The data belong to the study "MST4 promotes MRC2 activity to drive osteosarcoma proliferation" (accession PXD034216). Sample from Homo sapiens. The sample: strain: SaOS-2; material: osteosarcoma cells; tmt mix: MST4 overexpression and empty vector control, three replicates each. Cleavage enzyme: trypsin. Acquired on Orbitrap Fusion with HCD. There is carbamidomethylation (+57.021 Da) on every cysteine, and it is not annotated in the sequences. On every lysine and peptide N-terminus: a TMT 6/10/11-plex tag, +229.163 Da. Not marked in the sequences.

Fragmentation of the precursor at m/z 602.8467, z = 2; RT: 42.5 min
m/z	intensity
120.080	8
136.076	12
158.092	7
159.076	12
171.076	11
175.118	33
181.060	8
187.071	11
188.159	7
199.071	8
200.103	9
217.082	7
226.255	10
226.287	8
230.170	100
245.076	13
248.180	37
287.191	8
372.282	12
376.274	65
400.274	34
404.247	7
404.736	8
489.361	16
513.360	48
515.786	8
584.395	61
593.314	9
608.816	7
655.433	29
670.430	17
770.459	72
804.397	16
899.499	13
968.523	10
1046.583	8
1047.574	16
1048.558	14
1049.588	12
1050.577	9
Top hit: FESPNILR (fairly high)
Modified residues: only the fixed ones | Molecular formula: C52[13C]4H90N13[15N]O15 | Error: -2.2 ppm | Explained intensity: 23% | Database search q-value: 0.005 | Organism: Homo sapiens | Measured neutral mass: 1203.679 Da
Ions assigned: {"230.17": "intact tag", "175.12": "y1", "804.40": "b5", "899.50": "b6-H2O", "593.31": "b3", "120.08": "Imm-F", "158.09": "y1-NH3"}